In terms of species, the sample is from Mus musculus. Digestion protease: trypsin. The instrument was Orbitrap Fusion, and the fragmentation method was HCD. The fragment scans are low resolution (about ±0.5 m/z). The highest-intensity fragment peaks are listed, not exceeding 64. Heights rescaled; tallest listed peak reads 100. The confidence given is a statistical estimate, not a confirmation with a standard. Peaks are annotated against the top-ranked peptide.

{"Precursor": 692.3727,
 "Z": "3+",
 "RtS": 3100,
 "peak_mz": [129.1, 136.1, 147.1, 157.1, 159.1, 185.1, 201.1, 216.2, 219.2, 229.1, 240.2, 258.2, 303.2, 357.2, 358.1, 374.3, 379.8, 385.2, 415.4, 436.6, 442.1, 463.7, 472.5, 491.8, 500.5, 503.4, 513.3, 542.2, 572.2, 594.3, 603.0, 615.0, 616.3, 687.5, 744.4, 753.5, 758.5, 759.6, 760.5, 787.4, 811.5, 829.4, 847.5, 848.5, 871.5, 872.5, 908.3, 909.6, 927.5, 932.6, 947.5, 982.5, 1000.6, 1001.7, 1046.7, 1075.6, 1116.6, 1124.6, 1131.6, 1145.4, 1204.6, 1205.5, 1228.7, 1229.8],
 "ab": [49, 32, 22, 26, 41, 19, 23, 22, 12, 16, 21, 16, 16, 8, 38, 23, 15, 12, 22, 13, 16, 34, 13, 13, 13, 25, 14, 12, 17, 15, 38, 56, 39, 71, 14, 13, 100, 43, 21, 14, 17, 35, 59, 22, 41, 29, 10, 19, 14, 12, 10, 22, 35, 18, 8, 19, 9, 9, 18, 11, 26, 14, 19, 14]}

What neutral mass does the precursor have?
2074.096 Da. Working: subtract the proton mass 1.00728 from the m/z, then multiply by 3.

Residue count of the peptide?
Length: 20 residues.

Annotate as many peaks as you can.
129.1 = y1-H2O | 147.1 = y1 | 229.1 = y2-NH3 | 240.2 = b3-H2O | 258.2 = b3 | 374.3 = y3 | 379.8 = y7^2 | 463.7 = b10-H2O^2 | 503.4 = y4 | 603.0 = b12^2 | 615.0 = y11^2 | 616.3 = y5 | 687.5 = y6 | 758.5 = y7 | 829.4 = b9-H2O | 847.5 = b9 | 848.5 = b9 iso1 | 871.5 = y8 | 872.5 = y8 iso1 | 909.6 = y17^2 | 1000.6 = y9 | 1001.7 = y9 iso1 | 1075.6 = b11 | 1131.6 = y10 | 1204.6 = b12 | 1205.5 = b12 iso1 | 1228.7 = y11 | 1229.8 = y11 iso1

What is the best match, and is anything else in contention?
GSLGKDTTSPMELAALEKVK [0.99]

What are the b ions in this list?
b3, b9, b11 and b12.